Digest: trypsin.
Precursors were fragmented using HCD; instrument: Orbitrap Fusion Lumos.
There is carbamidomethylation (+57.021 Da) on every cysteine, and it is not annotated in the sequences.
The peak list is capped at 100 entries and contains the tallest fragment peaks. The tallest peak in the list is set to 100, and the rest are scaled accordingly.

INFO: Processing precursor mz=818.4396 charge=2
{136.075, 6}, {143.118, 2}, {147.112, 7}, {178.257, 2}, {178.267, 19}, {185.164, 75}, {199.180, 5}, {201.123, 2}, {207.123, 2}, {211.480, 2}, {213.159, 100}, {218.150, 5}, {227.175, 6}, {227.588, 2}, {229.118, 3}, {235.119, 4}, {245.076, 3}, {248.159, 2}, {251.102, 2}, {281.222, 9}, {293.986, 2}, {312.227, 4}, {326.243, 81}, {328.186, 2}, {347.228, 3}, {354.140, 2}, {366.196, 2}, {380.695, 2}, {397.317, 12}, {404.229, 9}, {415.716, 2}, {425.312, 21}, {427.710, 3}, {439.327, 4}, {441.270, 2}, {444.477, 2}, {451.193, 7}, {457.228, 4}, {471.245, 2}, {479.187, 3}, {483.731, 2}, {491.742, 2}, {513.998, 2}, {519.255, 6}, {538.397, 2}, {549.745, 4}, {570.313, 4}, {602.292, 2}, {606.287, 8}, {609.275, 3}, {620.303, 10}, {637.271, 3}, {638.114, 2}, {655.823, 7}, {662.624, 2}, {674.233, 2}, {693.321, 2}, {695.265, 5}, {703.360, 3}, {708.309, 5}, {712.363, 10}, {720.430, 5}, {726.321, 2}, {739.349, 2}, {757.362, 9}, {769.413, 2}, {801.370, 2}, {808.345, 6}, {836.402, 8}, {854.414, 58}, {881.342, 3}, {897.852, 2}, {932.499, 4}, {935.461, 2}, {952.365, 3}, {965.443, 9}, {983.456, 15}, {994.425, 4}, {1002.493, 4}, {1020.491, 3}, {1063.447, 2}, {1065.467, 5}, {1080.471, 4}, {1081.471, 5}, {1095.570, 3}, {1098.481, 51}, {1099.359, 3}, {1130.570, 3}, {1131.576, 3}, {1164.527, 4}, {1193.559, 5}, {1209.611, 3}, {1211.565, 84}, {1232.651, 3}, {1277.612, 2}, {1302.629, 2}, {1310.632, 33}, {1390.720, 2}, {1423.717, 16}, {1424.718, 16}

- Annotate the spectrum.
    147.112 y1 +K
  218.150 y2 +A
  404.229 y3 +W
  519.255 y4 +D
  620.303 y5 +T
  757.362 y6 +H
  854.414 y7 +P
  427.710 y7++
  983.456 y8 +E
  1098.481 y9 +D
  549.745 y9++
  1211.565 y10 +I
  606.287 y10++
  1310.632 y11 +V
  655.823 y11++
  1423.717 y12 +L
  712.363 y12++
  213.159 b2 +VL
  326.243 b3 +L
  425.312 b4 +V
  538.397 b5 +I
  1232.651 b11
  201.123 y2-NH3
  602.292 y5-H2O
  739.349 y6-H2O
  836.402 y7-H2O
  965.443 y8-H2O
  1080.471 y9-H2O
  1193.559 y10-H2O
  703.360 y12-H2O++
  185.164 a2
  397.317 a4
  199.180 internal LL-CO
  207.123 internal PH-CO
  227.175 internal LL
  229.118 internal ID
  235.119 internal PH
  245.076 internal DE
  328.186 internal VID
  354.140 internal HTD
  439.327 internal LLVI
  441.270 internal LVID
  451.193 internal PHTD
  457.228 internal VIDE
  479.187 internal DEPH
  637.271 internal PHTDW
  708.309 internal PHTDWA
  1081.471 y9-H2O isotope
  1424.718 y12 isotope

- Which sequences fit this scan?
  - VLLVIDEPHTDWAK - confident